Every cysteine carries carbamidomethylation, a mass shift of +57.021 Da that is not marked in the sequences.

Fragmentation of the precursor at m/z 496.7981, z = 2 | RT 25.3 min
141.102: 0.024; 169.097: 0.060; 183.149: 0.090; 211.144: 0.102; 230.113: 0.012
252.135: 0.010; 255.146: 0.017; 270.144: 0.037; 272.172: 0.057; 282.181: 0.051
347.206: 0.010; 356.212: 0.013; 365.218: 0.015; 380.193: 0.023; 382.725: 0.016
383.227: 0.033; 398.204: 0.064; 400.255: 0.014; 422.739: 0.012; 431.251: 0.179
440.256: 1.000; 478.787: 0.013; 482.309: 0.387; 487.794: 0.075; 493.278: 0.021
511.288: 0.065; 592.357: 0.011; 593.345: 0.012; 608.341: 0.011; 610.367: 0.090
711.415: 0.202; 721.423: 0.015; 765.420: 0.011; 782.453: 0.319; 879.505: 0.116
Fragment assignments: [(272.172, "y2"), (482.309, "y4"), (610.367, "y5"), (711.415, "y6"), (356.212, "y6^2"), (782.453, "y7"), (879.505, "y8"), (440.256, "y8^2"), (211.144, "b2"), (282.181, "b3"), (383.227, "b4"), (511.288, "b5"), (608.341, "b6"), (721.423, "b7"), (255.146, "y2-17"), (593.345, "y5-17"), (347.206, "y6-18^2"), (765.420, "y7-17"), (382.725, "y7-18^2"), (431.251, "y8-18^2"), (365.218, "b4-18"), (493.278, "b5-18"), (183.149, "a2"), (487.794, "prec-18^2"), (141.102, "internal PA-28"), (169.097, "internal PA"), (230.113, "internal TQ"), (252.135, "internal PAT-18"), (270.144, "internal PAT"), (398.204, "internal PATQ")]
Plausible peptides:
- LPATQPIPR (confidence 0.99)
Formula: C45H77N13O12 | Explained intensity: 98% | Observed mass: 991.582 Da | Order taken from the database: P8-R9

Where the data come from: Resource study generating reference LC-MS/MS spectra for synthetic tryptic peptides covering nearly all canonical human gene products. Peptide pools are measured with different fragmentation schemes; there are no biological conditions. The sample: run type: standard. Fragmentation type: HCD. Material: synthetic peptides.